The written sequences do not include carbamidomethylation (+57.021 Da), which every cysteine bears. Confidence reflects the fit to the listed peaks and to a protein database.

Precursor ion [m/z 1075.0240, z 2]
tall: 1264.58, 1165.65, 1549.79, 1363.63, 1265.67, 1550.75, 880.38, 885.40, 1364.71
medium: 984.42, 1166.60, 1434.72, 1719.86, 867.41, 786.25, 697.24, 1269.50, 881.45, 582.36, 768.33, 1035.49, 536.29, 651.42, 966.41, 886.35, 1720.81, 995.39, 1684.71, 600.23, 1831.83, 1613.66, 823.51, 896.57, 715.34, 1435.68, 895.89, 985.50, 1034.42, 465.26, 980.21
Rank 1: TADAAGLDAVVLGDGTADAFNGK [very high]
PTMs: none | Precursor mass error: -0.0 ppm | Share of listed intensity explained: 99% | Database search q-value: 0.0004 | From protein: 23S rRNA (guanosine(2553)-2'-O)-methyltransferase RlmP (rlmP, P94538) | Protein positions: 124-146 | Taxon: Bacillus subtilis | Precursor neutral mass: 2148.033 Da
Identified fragments:
y13	1264.58
y12	1165.65
y16	1549.79
y14	1363.63
y13 iso1	1265.67
y16 iso1	1550.75
y9	880.38
b10	885.40
y14 iso1	1364.71
b11	984.42
y12 iso1	1166.60
y15	1434.72
y18	1719.86
b10-H2O	867.41
b9	786.25
b8-H2O	697.24
b14	1269.50
y9 iso1	881.45
b7-H2O	582.36
b9-H2O	768.33
y11-NH3	1035.49
y5	536.29
y6	651.42
b11-H2O	966.41
b10 iso1	886.35
y18 iso1	1720.81
y10	995.39
b19	1684.71
b7	600.23
b20	1831.83
b18	1613.66
y8	823.51
b8	715.34
y15 iso1	1435.68
y19^2	895.89
b11 iso1	985.50
y11-H2O	1034.42
y4	465.26
y21-H2O^2	980.21

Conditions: The sample derives from Bacillus subtilis subsp. subtilis str. 168. Conditions of this sample: strain: 168; material: cells; medium: LB; extract: anti-FLAG affinity pull-down, in-gel tryptic digest. The protease used was trypsin. Instrument | Q Exactive Plus. Low-resolution MS/MS; allow 0.5 m/z on fragment masses.